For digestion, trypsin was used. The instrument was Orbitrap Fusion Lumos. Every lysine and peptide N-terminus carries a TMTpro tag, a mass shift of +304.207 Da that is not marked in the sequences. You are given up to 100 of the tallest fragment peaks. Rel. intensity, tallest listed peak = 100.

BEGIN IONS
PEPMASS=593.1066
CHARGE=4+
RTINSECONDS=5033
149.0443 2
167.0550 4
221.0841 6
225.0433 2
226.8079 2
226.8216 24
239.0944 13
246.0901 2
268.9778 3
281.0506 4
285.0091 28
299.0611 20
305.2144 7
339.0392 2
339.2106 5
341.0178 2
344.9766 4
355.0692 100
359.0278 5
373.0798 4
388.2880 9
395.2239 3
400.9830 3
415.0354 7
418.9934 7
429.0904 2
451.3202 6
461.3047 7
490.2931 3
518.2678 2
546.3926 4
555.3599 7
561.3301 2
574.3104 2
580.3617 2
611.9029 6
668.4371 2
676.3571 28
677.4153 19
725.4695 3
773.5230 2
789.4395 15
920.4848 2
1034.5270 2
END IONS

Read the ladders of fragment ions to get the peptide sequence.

A precursor at m/z 593.1066 with charge 4+ means a neutral mass of 2368.397 Da.

y ions: C-terminus first, starting mass water plus a proton (19.018):
y1 451.3202: +432.3024 = K(+304.21)
y2 580.3617: +129.0415 = E
y3 677.4153: +97.0536 = P
Interval from the last y ion to the full peptide (MH+): 1691.99 = an unresolved gap

From a start of one proton (1.007), the b ions read from the N-terminal end:
b2 490.2931: +489.2858 = perhaps A + N, or G + Q, after taking off the terminal +304.21 (order unknown)
b3 561.3301: +71.0370 = A
b4 676.3571: +115.0270 = D
b5 789.4395: +113.0824 = L/I
b6 920.4848: +131.0453 = M
b7 1034.5270: +114.0422 = N

b 1034.5270 plus y 677.4153 differs from the neutral mass plus two protons by 658.47 = an unresolved gap

From these steps alone: <gap 489.2858>ADLMN<gap 658.47>PEK. I and L are not distinguished.

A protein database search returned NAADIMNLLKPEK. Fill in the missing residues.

[+304.2071]-NA weighs 489.287, for the gap of 489.2858.
LLK[+304.2071] weighs 658.470, for the gap of 658.47.
The whole peptide comes to 2368.397 Da, against 2368.397 measured.

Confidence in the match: 99%
Peak assignments: 676.3571 (b4), 677.4153 (y3), 789.4395 (b5), 555.3599 (y4^2), 305.2144 (whole tag), 451.3202 (y1), 611.9029 (y5^2), 339.2106 (y3^2), 725.4695 (y7^2), 490.2931 (b2), 580.3617 (y2), 920.4848 (b6), 561.3301 (b3), 773.5230 (int. NLLK), 1034.5270 (b7), 668.4371 (y6^2)